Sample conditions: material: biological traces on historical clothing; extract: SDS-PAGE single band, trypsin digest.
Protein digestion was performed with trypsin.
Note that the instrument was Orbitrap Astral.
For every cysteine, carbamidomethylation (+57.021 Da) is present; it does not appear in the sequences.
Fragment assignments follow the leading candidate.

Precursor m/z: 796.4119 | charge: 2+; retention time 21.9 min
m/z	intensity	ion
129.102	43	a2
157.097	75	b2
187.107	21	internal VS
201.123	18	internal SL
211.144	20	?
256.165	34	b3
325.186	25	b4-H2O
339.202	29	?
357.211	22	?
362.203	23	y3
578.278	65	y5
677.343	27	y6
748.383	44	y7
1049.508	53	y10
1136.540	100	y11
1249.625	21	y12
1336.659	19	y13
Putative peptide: GVVSLSSDVAVTDSQK (prob. 75%); else GVVSLSSDVAVSESQK (prob. 25%)
Another sequence also explains some of the peaks.